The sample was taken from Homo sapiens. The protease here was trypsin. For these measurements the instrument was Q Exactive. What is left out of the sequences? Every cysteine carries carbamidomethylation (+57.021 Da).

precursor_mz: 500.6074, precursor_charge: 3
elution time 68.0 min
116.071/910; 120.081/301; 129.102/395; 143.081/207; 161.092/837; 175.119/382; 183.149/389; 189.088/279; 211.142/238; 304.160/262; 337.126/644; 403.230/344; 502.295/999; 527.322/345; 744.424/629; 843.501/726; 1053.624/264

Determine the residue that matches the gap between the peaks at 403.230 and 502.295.
The gap is 99.065, which matches valine (V), residue mass 99.068.

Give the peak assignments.
y1 = 175.119, y2 = 304.160, y3 = 403.230, y4 = 502.295, y5 = 744.424, y6 = 843.501, y8 = 1053.624, y8 2+ = 527.322, b2 = 189.088, a2 = 161.092, int(PI-CO) = 183.149, int(PI) = 211.142

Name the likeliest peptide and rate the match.
STEEPIVK[+114.0429]VVER (almost certain)

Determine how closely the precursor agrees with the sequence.
Theoretical m/z 500.6070; mass error +0.8 ppm.

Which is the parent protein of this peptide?
Cullin-3 (CUL3, Q13618), residues 255 to 266.

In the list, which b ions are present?
b2.

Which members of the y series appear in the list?
y1, y2, y3, y4, y5, y6 and y8.